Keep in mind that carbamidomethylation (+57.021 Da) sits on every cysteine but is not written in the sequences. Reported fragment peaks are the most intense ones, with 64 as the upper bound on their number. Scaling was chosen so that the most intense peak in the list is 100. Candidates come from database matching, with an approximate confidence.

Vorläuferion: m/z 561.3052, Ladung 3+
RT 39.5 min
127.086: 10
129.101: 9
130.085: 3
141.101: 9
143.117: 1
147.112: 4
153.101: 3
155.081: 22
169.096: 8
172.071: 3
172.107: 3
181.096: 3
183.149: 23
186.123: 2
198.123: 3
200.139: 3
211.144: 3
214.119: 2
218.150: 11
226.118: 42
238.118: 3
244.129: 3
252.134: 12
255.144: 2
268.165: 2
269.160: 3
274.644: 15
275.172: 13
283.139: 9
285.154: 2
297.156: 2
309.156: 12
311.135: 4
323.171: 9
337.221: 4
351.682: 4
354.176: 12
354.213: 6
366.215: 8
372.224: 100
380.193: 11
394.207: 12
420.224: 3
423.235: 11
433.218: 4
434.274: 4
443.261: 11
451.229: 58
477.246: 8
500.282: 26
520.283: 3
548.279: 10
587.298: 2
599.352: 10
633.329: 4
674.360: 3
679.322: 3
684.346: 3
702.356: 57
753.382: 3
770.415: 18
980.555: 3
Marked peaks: 147.112 y1 +K, 218.150 y2 +A, 275.172 y3 +G, 372.224 y4 +P, 443.261 y5 +A, 500.282 y6 +G, 599.352 y7 +V, 770.415 y9 +GN, 980.555 y11 +PI, 169.096 b2 +PA, 226.118 b3 +G, 323.171 b4 +P, 394.207 b5 +A, 451.229 b6 +G, 548.279 b7 +P, 702.356 b9 +PG, 129.101 y1-H2O, 130.085 y1-NH3, 200.139 y2-H2O, 354.213 y4-H2O, 753.382 y9-NH3, 433.218 b6-H2O, 684.346 b9-H2O, 141.101 a2, 198.123 a3, 366.215 a5, 423.235 a6, 520.283 a7, 674.360 a9, 127.086 int(GP-CO), 155.081 int(GP), 172.071 int(GN), 183.149 int(PI-CO), 186.123 int(NV-CO), 211.144 int(PI), 214.119 int(NV), 252.134 int(GPP), 268.165 int(GPI), 283.139 int(GPAG), 285.154 int(IGN), 297.156 int(AGPA), 309.156 int(GPPG), 420.224 int(PAGPP), 477.246 int(PAGPPG)
Sequence: PAGPAGPPGPIGNVGAPGAK
Probability: 0.99
Modified residues: none; Formula: C75H120N22O22; Precursor error: -0.6 ppm; Explained intensity: 87%; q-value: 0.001; Observed mass: 1680.894 Da; Peptide ends: one end was not made by the enzyme

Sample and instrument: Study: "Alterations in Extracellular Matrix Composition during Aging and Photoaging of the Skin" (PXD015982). The biological material was derived from Homo sapiens. Sample conditions: material: skin, forearm (sun-exposed); extract: insoluble ECM fraction (CNBr digest). Digestion enzyme: trypsin. The mass spectrometer was LTQ Orbitrap Velos.